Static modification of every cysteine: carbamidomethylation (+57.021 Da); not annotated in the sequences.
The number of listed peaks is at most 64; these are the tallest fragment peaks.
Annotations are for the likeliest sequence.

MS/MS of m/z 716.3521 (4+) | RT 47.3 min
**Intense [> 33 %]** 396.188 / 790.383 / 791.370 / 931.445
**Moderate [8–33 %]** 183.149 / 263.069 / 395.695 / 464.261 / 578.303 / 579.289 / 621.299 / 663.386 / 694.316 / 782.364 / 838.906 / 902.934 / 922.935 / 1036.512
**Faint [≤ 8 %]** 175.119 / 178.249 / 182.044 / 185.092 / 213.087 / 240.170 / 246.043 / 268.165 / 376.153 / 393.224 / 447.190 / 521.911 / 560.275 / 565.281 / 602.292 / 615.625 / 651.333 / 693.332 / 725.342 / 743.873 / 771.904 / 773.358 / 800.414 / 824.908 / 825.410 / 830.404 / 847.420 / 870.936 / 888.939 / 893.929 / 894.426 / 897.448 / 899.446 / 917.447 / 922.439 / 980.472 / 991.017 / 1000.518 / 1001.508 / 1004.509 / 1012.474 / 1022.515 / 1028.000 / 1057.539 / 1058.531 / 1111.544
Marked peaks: 791.37 -> y7 | 931.45 -> b17++ | 396.19 -> y7++ | 579.29 -> y5 | 464.26 -> y4 | 902.93 -> b16++ | 838.91 -> b15++ | 694.32 -> y6 | 263.07 -> b2 | 1036.51 -> b19++ | 782.36 -> b14++ | 621.30 -> b17+++ | 922.94 -> b17-NH3++ | 213.09 -> PD internal | 376.15 -> b3 | 1058.53 -> y10 | 773.36 -> y7-H2O | 447.19 -> b4 | 894.43 -> b16-NH3++ | 393.22 -> y3 | 602.29 -> b16+++ | 560.28 -> b5 | 922.44 -> b17-H2O++ | 1012.47 -> b9 | 1028.00 -> b19-NH3++ | 893.93 -> b16-H2O++ | 725.34 -> b13++ | 1001.51 -> y9 | 185.09 -> PD-CO internal | 175.12 -> y1 | 917.45 -> y17-NH3++ | 1111.54 -> b10 | 521.91 -> b14+++ | 268.17 -> GPI internal | 897.45 -> b8
Putative peptide: DM(ox)LALTHVDVSHNNLQGPIPDN(deam)AAFR (90%)
Mods: oxidation on M2 and deamidation on N22 | Theoretical neutral mass: 2861.3766 Da | Precursor error: +0.9 ppm | Matched intensity: 68% | Backbone bonds with an ion: 18 of 25 | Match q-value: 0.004

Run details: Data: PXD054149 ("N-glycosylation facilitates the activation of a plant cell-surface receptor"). Sampled organism(s): Arabidopsis thaliana. Experimental condition: material: seedlings, MIK2-HA gel band; genotype: 35S::MIK2-HA overexpression; time: 2 weeks; medium: 1/2 MS plates; extract: anti-HA immunoprecipitation, in-gel trypsin digest. The proteins were cleaved with trypsin. Note that the data were acquired on Orbitrap Fusion Lumos with HCD fragmentation.